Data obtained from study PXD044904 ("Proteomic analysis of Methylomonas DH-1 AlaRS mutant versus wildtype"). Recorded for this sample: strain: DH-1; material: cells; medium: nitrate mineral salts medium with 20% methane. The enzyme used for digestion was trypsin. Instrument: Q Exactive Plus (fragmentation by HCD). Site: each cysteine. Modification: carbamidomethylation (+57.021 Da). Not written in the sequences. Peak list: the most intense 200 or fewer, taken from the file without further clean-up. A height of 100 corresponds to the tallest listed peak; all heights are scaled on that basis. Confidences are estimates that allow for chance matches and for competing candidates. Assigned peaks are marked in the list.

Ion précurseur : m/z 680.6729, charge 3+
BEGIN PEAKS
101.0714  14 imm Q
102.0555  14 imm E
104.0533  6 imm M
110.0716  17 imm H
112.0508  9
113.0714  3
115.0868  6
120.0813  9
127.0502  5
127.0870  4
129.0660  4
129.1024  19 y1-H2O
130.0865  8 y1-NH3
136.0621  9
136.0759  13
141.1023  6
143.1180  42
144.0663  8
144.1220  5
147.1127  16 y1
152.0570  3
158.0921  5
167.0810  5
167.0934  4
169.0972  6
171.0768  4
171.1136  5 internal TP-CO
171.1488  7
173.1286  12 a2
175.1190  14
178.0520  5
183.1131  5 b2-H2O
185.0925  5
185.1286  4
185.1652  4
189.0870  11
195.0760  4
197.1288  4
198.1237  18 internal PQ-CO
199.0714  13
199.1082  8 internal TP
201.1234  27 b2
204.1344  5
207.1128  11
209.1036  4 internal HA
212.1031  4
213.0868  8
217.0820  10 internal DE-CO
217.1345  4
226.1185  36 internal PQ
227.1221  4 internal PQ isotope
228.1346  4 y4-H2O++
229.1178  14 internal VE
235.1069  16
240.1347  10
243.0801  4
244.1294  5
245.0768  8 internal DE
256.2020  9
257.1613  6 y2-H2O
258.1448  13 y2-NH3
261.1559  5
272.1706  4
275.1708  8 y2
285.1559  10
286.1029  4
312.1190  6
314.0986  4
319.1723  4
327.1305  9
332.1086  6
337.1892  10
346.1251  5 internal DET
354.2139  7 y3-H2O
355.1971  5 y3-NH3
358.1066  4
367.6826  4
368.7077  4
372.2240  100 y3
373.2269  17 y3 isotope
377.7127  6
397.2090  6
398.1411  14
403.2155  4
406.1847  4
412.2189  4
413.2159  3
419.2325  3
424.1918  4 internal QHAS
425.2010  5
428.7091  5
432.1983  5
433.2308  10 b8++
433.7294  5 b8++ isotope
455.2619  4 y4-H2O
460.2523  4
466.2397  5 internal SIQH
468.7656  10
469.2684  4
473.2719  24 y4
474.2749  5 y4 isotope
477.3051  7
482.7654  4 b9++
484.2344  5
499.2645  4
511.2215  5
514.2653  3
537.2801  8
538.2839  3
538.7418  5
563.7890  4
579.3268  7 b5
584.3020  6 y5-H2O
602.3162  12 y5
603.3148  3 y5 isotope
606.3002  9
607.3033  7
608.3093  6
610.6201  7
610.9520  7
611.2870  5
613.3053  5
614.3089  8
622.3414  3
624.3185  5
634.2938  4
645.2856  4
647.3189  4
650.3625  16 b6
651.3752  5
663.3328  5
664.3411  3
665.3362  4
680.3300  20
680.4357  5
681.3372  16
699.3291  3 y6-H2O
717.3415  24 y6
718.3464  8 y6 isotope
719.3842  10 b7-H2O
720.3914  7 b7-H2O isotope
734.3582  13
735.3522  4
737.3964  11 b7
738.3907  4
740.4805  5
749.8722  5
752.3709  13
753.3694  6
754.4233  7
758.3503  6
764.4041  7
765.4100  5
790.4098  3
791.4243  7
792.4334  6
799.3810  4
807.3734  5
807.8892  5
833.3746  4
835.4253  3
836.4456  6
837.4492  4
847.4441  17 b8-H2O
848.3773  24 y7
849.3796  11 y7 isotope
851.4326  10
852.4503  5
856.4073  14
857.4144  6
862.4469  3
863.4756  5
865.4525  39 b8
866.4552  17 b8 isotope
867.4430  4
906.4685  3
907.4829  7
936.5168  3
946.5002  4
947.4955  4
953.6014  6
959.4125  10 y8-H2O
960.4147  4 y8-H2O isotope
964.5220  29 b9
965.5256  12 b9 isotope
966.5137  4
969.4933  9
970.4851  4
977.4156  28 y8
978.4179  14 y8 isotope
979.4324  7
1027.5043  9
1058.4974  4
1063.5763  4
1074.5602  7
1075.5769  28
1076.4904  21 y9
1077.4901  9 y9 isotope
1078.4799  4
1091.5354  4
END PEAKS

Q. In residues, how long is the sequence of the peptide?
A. Residues: 18.

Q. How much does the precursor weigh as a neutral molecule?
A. 2038.997 Da; that is (m/z − 1.00728) times 3.

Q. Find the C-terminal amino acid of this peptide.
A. Lysine, symbol K.

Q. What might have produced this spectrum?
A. ISIQHASQVVEMDETPQK
Confidence: 99%

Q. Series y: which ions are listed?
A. y1, y2, y3, y4, y5, y6, y7, y8 and y9.

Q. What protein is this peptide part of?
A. Phosphate acyltransferase (plsX, A0AA91I493, Methylomonas koyamae), residues 61 to 78.

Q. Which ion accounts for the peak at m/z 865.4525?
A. m/z 865.4525 is identified as b8, representing the first 8 residues (ISIQHASQ), charge 1+.